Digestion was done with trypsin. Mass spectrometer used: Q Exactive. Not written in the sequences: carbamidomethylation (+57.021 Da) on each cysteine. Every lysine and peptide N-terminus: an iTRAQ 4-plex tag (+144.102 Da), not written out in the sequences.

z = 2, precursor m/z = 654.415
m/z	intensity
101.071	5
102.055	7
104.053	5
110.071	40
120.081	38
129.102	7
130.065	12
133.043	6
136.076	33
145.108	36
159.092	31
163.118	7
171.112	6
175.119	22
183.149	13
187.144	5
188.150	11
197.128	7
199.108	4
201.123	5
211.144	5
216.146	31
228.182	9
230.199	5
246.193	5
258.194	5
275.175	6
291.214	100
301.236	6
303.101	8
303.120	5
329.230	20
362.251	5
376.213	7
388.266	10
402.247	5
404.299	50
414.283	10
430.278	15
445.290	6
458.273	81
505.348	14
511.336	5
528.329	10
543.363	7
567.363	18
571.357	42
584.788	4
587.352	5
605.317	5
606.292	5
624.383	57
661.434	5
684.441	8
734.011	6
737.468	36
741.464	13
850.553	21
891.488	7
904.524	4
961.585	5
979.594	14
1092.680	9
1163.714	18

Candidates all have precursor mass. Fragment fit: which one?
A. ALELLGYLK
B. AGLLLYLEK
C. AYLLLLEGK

The answer is A.

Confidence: 99%
Annotation:
| m/z | ion |
|---|---|
| 102.055 | imm E |
| 136.076 | imm Y |
| 145.108 | tag ion |
| 171.112 | int LG |
| 188.150 | a1 |
| 216.146 | b1 |
| 291.214 | y1 |
| 301.236 | a2 |
| 329.230 | b2 |
| 404.299 | y2 |
| 430.278 | a3 |
| 458.273 | b3 |
| 543.363 | a4 |
| 567.363 | y3 |
| 571.357 | b4 |
| 624.383 | y4 |
| 684.441 | b5 |
| 737.468 | y5 |
| 741.464 | b6 |
| 850.553 | y6 |
| 904.524 | b7 |
| 961.585 | y7-H2O |
| 979.594 | y7 |
| 1092.680 | y8 |